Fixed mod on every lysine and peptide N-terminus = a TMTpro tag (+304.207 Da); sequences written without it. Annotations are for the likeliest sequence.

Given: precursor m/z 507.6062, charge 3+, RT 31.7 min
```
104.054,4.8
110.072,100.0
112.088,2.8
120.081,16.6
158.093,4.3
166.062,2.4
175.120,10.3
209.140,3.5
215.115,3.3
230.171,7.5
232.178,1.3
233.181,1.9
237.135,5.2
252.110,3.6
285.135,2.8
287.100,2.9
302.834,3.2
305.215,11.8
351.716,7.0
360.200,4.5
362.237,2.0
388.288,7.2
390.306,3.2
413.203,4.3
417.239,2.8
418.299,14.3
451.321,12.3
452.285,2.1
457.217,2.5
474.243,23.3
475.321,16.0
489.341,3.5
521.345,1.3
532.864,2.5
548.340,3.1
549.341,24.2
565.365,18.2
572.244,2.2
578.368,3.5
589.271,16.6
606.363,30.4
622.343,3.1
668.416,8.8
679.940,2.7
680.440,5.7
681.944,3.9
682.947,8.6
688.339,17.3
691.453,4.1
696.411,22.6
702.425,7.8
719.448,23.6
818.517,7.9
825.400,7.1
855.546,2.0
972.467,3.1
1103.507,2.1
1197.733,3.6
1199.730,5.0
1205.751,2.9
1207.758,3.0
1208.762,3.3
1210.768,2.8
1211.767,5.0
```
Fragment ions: imm(M) at 104.05 | imm(H) at 110.07 | imm(R-NH3) at 112.09 | imm(F) at 120.08 | y(1)-NH3+ at 158.09 | y(1)+ at 175.12 | int(HV-CO) at 209.14 | y(2)-NH3+ at 215.12 | int(HV) at 237.14 | int(FH) at 285.14 | int(DNG) at 287.10 | intact tag at 305.22 | y(4)+ at 360.20 | a(1)+ at 390.31 | y(8)++ at 413.20 | b(4)++ at 417.24 | b(1)+ at 418.30 | y(5)-NH3+ at 457.22 | y(5)+ at 474.24 | a(2)+ at 521.35 | b(2)+ at 549.34 | y(6)-NH3+ at 572.24 | y(6)+ at 589.27 | a(3)+ at 668.42 | y(7)+ at 688.34 | b(3)+ at 696.41 | y(8)+ at 825.40 | y(9)+ at 972.47 | y(10)+ at 1103.51
Interpretation: LMFHVDNGAGR
Estimated confidence: 99%
Formula: C60[13C]7H106N18[15N]2O18S
Intensity explained: 60%
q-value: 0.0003
Protein: Laminin subunit alpha-2 (Lama2, Q60675)
Position in protein: 2993-3003
Residues whose order the peaks leave open: G8-G10
Looks chimeric with: GLMLVHNK/3 at m/z 507.32, with y(1)+ at 451.32 | b(2)+ at 475.32 | y(2)+ at 565.37 | b(3)+ at 606.36 | y(3)+ at 702.43 | b(4)+ at 719.45 | b(5)+ at 818.52

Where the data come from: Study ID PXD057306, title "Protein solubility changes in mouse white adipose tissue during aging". The sample originates from Mus musculus. The study examines how protein solubility (the insoluble proteome) changes in mouse white adipose tissue with aging. Soluble and insoluble tissue fractions were labeled with 18-plex TMT, pooled into one mix, and analyzed as a series of basic pH reverse phase fractions. Conditions of this sample: run type: fraction series; material: white adipose tissue; fraction: basic pH reverse phase fraction 40. Protein cleavage by trypsin. Instrument and fragmentation method: Q Exactive HF, HCD.